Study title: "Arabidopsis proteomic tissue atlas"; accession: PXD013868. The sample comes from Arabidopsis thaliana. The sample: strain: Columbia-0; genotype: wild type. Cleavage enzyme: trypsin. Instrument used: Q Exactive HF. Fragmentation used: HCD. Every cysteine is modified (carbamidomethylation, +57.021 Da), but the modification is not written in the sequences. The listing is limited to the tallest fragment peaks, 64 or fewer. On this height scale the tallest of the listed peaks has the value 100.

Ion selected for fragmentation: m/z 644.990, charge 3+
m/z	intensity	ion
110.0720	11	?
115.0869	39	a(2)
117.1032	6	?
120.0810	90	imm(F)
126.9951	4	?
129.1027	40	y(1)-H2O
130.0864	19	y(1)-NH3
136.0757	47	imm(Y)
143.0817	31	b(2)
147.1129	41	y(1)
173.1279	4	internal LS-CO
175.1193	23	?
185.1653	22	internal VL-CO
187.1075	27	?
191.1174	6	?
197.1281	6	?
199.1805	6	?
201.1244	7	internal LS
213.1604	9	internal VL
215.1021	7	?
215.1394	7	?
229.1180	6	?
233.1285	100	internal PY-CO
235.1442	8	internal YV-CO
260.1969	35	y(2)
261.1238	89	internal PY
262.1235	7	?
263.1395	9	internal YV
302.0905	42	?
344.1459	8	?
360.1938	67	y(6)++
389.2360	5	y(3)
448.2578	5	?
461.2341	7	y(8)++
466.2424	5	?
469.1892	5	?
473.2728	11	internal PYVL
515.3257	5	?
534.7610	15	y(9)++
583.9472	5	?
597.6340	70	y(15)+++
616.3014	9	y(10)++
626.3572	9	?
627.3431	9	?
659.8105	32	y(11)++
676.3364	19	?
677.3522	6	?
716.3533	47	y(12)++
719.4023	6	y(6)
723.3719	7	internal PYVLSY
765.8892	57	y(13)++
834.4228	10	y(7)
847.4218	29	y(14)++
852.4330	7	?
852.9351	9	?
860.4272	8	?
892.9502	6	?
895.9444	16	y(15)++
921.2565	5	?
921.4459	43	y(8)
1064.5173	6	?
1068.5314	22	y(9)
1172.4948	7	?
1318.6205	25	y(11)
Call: AAPYVLSYFSDSKDELK
Certainty: 0.99
Modifications: none
Matched intensity: 79%
Bond coverage: 13 of 16
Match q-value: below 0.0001
Protein match: Mitochondrial import receptor subunit TOM6 homolog (TOM6, Q9XIA7)
Residues: 35-51
Organism: Arabidopsis thaliana